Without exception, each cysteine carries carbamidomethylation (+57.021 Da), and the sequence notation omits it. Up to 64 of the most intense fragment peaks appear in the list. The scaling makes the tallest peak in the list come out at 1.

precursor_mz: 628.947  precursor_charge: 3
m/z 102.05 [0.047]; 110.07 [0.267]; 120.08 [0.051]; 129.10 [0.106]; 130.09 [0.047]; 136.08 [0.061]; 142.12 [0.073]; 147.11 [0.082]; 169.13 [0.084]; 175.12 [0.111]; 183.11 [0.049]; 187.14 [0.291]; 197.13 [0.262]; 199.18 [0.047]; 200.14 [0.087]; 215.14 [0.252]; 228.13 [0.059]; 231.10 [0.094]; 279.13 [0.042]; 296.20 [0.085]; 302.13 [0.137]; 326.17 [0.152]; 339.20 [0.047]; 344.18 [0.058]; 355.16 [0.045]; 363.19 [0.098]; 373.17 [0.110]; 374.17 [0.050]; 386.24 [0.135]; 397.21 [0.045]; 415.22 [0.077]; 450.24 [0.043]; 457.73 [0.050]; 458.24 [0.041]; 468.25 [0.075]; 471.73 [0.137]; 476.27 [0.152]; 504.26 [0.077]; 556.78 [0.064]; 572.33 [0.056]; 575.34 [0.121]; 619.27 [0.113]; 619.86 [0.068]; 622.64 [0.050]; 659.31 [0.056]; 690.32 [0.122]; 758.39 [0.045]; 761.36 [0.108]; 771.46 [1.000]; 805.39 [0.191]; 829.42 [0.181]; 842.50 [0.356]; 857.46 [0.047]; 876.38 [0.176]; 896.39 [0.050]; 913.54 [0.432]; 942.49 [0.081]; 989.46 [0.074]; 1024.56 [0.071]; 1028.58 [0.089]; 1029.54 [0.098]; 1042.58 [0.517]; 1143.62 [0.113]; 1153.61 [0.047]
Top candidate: MIQM[+15.9949]QTM[+15.9949]LDAADNSGAR
ID confidence: uncertain, 60%
Other possibilities: M[+15.9949]IQMQTM[+15.9949]LDAADNSGAR - outside chance, 15%; M[+15.9949]IQM[+15.9949]QTMLDAADNSGAR - outside chance, 10%
The fragments leave the site open.
Taxon: Vibrio cholerae | Neutral mass: 1883.819 Da
Peak labels (top candidate):
| m/z | ion |
|---|---|
| 175.12 | y1 |
| 504.26 | y5 |
| 690.32 | y7 |
| 761.36 | y8 |
| 876.38 | y9 |
| 989.46 | y10 |

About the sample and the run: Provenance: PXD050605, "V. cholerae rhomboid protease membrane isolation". Sample species: Vibrio cholerae O1 biovar El Tor str. N16961. Sample conditions: strain: N16961; material: membrane fraction; fraction: gel band 10. The sample was digested using trypsin. Spectrometer: Orbitrap Fusion Lumos.